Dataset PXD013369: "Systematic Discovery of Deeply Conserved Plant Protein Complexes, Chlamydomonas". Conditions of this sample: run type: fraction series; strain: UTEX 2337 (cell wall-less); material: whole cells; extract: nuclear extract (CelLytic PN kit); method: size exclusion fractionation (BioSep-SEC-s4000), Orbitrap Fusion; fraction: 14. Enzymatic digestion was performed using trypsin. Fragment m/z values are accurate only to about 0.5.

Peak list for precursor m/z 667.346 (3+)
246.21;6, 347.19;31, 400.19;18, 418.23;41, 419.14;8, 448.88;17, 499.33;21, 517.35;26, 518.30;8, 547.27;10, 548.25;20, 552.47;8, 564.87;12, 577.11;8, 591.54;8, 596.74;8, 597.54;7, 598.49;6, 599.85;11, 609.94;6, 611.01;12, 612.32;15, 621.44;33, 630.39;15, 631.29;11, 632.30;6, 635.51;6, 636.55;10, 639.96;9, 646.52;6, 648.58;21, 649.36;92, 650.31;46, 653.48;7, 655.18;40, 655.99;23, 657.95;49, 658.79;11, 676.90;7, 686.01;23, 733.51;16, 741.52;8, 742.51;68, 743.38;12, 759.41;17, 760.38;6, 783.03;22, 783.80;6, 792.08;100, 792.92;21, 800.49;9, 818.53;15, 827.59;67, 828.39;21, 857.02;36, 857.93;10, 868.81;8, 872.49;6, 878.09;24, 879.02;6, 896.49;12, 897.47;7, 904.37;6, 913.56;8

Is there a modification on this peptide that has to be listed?
The answer is no.

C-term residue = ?
That is arginine (R).

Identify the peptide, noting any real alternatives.
RPADAAAAGTDMLELVATAR (near certain)

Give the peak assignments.
246.21 y2, 347.19 y3, 418.23 y4, 517.35 y5, 630.39 y6, 759.41 y7, 872.49 y8, 653.48 b7, 564.87 b12++, 621.44 b13++, 686.01 b14++, 742.51 b15++, 792.08 b16++, 827.59 b17++, 878.09 b18++, 400.19 y4-H2O, 676.90 b14-H2O++, 733.51 b15-H2O++, 783.03 b16-H2O++, 818.53 b17-H2O++, 499.33 b11++ or y5-H2O, 612.32 y6-H2O or b13-H2O++, 913.56 b19++ or y19-H2O++, 419.14 y4 M+1, 518.30 y5 M+1, 760.38 y7 M+1

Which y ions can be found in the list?
y2, y3, y4, y5, y6, y7 and y8.